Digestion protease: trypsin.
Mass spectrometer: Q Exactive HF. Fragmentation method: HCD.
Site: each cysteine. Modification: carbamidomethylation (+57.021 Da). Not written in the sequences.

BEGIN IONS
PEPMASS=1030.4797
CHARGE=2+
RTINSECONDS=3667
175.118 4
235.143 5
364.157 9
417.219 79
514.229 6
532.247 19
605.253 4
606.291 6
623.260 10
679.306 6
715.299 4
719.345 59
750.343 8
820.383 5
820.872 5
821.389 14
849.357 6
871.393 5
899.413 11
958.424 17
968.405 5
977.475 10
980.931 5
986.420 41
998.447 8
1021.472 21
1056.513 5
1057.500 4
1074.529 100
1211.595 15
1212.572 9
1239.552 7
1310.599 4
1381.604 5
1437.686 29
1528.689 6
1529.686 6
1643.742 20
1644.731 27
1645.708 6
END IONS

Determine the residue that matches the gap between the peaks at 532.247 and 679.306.
The residue matching the gap of 147.059 is phenylalanine (F), residue mass 147.068.

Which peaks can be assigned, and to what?
175.118 [y1], 235.143 [a2], 364.157 [internal PEH], 417.219 [y4], 532.247 [y5], 605.253 [b6-H2O], 606.291 [y12(2+)], 623.260 [b6], 679.306 [y6], 719.345 [y14(2+)], 750.343 [y7], 820.383 [y16(2+)], 821.389 [y8], 849.357 [b8], 899.413 [y18(2+)], 958.424 [a9], 968.405 [b9-H2O], 977.475 [y10], 980.931 [y19(2+)], 986.420 [b9], 1021.472 [parent-H2O(2+)], 1057.500 [y11-NH3], 1074.529 [y11], 1211.595 [y12], 1239.552 [b12], 1310.599 [b13], 1437.686 [y14], 1528.689 [b15], 1529.686 [b15+i], 1643.742 [b16]

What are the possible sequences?
1. VYGTSDPEHPGVAAFN[+0.9840]GQGR [confident, 99%]

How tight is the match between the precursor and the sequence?
Calculation gives m/z 1030.4770, hence an error of +2.6 ppm.

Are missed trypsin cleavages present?
It has none.

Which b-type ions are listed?
b6, b8, b9, b12, b13, b15 and b16.

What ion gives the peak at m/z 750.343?
m/z 750.343 is labelled y7, which refers to the last 7 residues (AFNGQGR), charge 1+.